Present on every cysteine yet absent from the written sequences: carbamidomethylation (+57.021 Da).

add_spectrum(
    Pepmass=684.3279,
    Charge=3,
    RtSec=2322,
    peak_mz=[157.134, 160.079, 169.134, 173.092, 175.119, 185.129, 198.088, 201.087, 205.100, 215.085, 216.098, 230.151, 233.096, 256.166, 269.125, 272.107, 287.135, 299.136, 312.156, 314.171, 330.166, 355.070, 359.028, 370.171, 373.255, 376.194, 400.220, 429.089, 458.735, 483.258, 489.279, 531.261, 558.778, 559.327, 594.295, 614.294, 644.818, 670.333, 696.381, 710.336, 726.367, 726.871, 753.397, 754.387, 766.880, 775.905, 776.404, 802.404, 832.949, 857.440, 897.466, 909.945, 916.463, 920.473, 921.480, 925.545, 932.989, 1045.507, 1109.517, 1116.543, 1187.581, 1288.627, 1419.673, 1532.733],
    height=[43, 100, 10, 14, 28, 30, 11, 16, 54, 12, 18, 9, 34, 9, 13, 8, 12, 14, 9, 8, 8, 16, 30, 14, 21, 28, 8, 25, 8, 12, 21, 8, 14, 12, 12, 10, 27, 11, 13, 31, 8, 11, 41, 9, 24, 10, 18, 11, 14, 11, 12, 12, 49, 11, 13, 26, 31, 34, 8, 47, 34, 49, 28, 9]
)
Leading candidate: MTGGTALMTAAEYGHADVVR (very strong)
Modified residues: none
Monoisotopic mass: 2049.9612 Da
Precursor error: +0.3 ppm
Bonds covered: 14 of 19
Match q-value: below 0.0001
Residues the ladder does not order: M1-T2, G3-T5, A16-D17
Identified fragments: 205.100 [a2+], 916.463 [y8+], 1288.627 [y12+], 1116.543 [y10+], 157.134 [int(AL-CO)], 753.397 [y7+], 1187.581 [y11+], 1045.507 [y9+], 233.096 [b2+], 710.336 [y13++], 185.129 [int(AL)], 175.119 [y1+], 1419.673 [y13+], 644.818 [y12++], 766.880 [y14++], 373.255 [y3+], 216.098 [int(TGG)], 201.087 [int(AE)], 173.092 [int(TA)], 558.778 [y10++], 696.381 [y6+], 559.327 [y5+], 594.295 [y11++], 287.135 [int(GGTA)], 909.945 [y18++], 215.085 [b2-H2O+], 198.088 [int(TGG-H2O)], 802.404 [y15++], 614.294 [b7-H2O+], 314.171 [int(DVV)], 458.735 [y8++], 272.107 [b3-H2O+]

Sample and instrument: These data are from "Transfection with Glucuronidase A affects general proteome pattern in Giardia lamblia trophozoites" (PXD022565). The origin of the sample is Giardia duodenalis assemblage B. Conditions of this sample: strain: WBC6; material: trophozoites; genotype: wild type (untransfected); medium: modified TYI-S-33. Protease: trypsin. Instrument: Q Exactive HF; fragmentation: HCD.